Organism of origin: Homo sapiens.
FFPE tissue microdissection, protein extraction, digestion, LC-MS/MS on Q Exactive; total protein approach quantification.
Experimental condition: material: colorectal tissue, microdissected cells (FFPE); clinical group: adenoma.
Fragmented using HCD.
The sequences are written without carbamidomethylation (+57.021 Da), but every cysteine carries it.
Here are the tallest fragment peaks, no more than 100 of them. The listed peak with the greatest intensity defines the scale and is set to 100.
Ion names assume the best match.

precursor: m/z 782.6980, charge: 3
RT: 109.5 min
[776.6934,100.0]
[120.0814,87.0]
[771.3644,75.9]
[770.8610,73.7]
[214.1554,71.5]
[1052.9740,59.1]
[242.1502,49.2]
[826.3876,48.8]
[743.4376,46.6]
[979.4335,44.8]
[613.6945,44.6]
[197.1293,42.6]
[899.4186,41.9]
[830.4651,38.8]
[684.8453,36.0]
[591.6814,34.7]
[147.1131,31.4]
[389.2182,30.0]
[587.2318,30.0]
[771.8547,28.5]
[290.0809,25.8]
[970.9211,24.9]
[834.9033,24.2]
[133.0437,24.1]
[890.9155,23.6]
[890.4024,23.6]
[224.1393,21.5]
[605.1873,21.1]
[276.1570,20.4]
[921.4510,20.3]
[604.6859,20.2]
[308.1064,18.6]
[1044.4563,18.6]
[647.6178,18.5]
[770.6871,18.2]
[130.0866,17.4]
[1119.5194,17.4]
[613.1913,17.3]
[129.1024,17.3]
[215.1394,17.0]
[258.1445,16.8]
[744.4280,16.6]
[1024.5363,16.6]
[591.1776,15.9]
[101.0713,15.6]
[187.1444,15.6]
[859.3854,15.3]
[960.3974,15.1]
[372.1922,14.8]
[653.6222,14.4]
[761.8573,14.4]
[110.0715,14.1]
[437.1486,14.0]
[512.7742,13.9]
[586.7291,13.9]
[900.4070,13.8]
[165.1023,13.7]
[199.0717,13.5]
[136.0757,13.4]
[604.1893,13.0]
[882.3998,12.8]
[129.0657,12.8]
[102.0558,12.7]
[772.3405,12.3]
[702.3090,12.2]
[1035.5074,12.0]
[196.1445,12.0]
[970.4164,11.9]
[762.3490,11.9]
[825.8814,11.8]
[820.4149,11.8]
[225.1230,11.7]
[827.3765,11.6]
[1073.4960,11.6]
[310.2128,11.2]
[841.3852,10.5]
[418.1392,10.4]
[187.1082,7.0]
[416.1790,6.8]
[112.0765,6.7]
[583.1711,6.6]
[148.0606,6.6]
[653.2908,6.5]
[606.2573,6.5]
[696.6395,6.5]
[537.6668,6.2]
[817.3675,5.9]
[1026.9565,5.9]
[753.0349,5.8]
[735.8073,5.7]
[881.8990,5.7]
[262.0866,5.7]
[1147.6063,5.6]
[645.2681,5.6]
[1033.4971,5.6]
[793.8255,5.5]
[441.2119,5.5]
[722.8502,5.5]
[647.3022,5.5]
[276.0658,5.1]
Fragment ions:
a1: 101.0713
imm(E): 102.0558
imm(H): 110.0715
imm(F): 120.0814
y1-H2O: 129.1024
y1-NH3: 130.0866
imm(C(cam)): 133.0437
y1: 147.1131
a2: 214.1554
b2-H2O: 224.1393
b2-NH3: 225.1230
b2: 242.1502
y2-H2O: 258.1445
internal CE-CO: 262.0866
y2: 276.1570
internal CE: 290.0809
internal FC: 308.1064
b3-NH3: 372.1922
b3: 389.2182
internal CEQ: 418.1392
internal FCE: 437.1486
y10++: 512.7742
y19+++: 653.2908
y19+++ iso1: 653.6222
y14++: 684.8453
y7: 743.4376
y16-H2O++: 761.8573
y16-NH3++: 762.3490
y16++: 770.8610
y16++ iso1: 771.3644
parent-H2O+++: 776.6934
b15-NH3++: 793.8255
y17-H2O++: 825.8814
y17-NH3++: 826.3876
y8: 830.4651
y17++: 834.9033
y18-H2O++: 890.4024
y18-NH3++: 890.9155
y18++: 899.4186
b8-H2O: 960.3974
b19-H2O++: 970.4164
b19-NH3++: 970.9211
b19++: 979.4335
y10: 1024.5363
b20-H2O++: 1026.9565
y20-NH3++: 1044.4563
y20++: 1052.9740
First choice: QLFCEQGDGGTEGHSPSGILEK
Confidence in the match: very high
Monoisotopic mass: 2345.0594 Da | Error: +5.4 ppm | Cleavages seen: 12 of 21